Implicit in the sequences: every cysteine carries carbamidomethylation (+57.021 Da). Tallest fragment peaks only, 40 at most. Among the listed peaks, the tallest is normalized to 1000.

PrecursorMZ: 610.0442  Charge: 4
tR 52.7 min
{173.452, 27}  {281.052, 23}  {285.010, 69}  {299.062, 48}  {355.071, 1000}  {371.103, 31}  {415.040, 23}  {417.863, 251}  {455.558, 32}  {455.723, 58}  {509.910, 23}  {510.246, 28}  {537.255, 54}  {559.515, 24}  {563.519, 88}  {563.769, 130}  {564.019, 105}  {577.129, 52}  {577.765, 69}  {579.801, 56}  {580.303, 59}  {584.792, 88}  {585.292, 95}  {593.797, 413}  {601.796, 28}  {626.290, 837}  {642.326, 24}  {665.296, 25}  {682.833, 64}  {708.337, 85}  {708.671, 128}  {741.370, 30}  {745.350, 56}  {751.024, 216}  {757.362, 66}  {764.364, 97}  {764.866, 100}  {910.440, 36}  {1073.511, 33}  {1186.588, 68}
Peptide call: SVQSSNHGIYLPPDTQEHAGSGR
Assignment confidence: fairly high, 90%
Also possible: n/a
Mods: none
Molecular formula: C102H157N33O37
Calculated mass: 2436.1418 Da
Precursor mass error: +2.4 ppm
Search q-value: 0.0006
Protein's organism: Mus musculus
Observed mass: 2436.148 Da
Residues whose order the peaks leave open: S1-V2, S4-I9, P13-R23
Peak identities: y12^3 = 417.863, y13^3 = 455.558, b9^2 = 455.723, y14^3 = 509.910, y14^3 iso1 = 510.246, b10^2 = 537.255, y21^4 = 563.519, y21^4 iso1 = 563.769, y21^4 iso2 = 564.019, y11^2 = 577.765, b11-H2O^2 = 584.792, b11-H2O^2 iso1 = 585.292, b11^2 = 593.797, y12^2 = 626.290, b12^2 = 642.326, y13^2 = 682.833, y20^3 = 708.337, y20^3 iso1 = 708.671, y21^3 = 751.024, y14^2 = 764.364, y14^2 iso1 = 764.866, b9 = 910.440, b10 = 1073.511, b11 = 1186.588

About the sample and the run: The biological material was derived from Mus musculus. Sample conditions: run type: fraction series; strain: C57BL/6; material: cerebellum; extract: synaptosome fraction; treatment: DSSO cross-linking; fraction: SCX fraction 17. Digestion protease: trypsin. Fragmentation by CID; spectra measured on LTQ Orbitrap Elite.